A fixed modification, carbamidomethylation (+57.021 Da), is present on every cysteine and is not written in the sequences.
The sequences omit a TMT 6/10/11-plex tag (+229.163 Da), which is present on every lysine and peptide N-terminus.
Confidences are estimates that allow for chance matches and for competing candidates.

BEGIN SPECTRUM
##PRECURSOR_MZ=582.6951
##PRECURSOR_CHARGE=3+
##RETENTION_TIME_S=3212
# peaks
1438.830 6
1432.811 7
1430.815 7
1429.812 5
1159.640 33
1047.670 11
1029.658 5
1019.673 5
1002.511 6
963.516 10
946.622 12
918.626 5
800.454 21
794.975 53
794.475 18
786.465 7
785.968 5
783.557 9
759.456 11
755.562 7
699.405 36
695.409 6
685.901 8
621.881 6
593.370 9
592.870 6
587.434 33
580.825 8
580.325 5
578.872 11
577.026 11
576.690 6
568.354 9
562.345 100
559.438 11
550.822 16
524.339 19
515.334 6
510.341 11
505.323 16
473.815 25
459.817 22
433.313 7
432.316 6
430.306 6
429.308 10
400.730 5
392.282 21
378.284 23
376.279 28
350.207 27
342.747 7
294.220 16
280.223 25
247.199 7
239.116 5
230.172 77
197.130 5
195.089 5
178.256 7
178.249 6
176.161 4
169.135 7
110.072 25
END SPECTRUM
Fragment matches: 376.279: y1 +K; 505.323: y2 +E; 562.345: y3 +G; 699.405: y4 +H; 350.207: y4++; 800.454: y5 +T; 400.730: y5++; 963.516: y6 +Y; 1159.640: y8 +PV; 580.325: y8++; 587.434: b1 +K; 294.220: b1++; 342.747: b2++ +P; 783.557: b3 +V; 392.282: b3++; 946.622: b4 +Y; 473.815: b4++; 1047.670: b5 +T; 524.339: b5++; 592.870: b6++ +H; 685.901: b8++ +GE; 1029.658: b5-H2O; 515.334: b5-H2O++; 559.438: a1; 755.562: a3; 918.626: a4; 1019.673: a5; 576.690: precursor-H2O+++; 169.135: int. PV-CO; 195.089: int. HG; 197.130: int. PV; 239.116: int. TH; 110.072: immonium H; 230.172: tag ion; 577.026: precursor-H2O+++ isotope
Ranking:
1. KPVYTHGEK 0.99
Modifications: only the fixed ones
Molecular formula: C72[13C]12H135N16[15N]3O20
Explained intensity: 66%
Source protein: DUF1905 domain-containing protein (Dhaf_2322, B8FTB9)
Protein positions: 168-176

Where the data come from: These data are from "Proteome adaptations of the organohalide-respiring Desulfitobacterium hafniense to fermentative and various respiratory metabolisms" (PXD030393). The sample under study is from Desulfitobacterium hafniense DCB-2. Conditions of this sample: strain: DCB-2; material: cells; extract: OFF-Gel peptide fraction; fraction: 11. Proteolysis: trypsin. Peptides were fragmented with HCD and the spectra were recorded on Orbitrap Fusion Lumos.